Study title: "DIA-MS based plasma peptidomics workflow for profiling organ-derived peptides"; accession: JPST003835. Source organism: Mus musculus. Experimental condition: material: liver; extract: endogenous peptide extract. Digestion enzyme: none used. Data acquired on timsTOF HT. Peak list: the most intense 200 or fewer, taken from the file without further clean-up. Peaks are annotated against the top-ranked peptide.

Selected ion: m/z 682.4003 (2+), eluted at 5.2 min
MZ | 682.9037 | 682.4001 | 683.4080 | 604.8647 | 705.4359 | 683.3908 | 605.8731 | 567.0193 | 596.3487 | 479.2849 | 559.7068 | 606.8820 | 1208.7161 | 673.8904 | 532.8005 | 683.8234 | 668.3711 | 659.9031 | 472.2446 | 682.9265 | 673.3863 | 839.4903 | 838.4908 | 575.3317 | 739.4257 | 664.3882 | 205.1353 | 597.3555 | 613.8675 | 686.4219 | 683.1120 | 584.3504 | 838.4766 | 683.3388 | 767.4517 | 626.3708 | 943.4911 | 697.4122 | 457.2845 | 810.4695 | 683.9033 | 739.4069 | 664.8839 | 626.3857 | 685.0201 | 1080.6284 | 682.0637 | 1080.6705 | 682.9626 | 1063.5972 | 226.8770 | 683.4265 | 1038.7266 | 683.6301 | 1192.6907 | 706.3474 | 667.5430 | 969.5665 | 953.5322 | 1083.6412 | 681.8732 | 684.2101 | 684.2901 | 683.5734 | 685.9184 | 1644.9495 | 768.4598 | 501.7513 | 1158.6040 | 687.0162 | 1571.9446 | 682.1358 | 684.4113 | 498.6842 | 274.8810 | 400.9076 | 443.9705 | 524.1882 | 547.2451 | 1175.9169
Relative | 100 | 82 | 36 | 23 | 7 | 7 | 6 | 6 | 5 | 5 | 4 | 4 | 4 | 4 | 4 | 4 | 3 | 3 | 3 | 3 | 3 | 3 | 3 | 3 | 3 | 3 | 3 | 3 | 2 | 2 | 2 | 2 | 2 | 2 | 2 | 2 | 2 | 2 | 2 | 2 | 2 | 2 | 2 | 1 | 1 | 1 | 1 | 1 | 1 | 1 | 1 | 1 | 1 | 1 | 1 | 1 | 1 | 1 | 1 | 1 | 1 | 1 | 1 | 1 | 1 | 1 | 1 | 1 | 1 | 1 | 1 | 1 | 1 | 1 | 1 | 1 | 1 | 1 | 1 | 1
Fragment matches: 739.4257 = y7; 767.4517 = b8; 838.4908 = b9 +A; 1080.6284 = b11 +NK; 1208.7161 = b12 +K; 604.8647 = b12++; 1063.5972 = b11-NH3; 596.3487 = b12-NH3++; 673.3863 = prec-H2O++; 673.8904 = prec-NH3++; 682.4001 = prec++; 682.9037 = prec++ iso1; 768.4598 = b8 iso1; 839.4903 = b9 iso1
Putative IDs:
* RIAGQVAAANKKH, probability 99%
Precursor mass error: +1.2 ppm | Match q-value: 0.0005 | From protein: Small ribosomal subunit protein eS19 (Rps19, Q9CZX8) | Residues: 133-145 | Taxon: Mus musculus | Residues the ladder does not order: R1-V6, N10-K11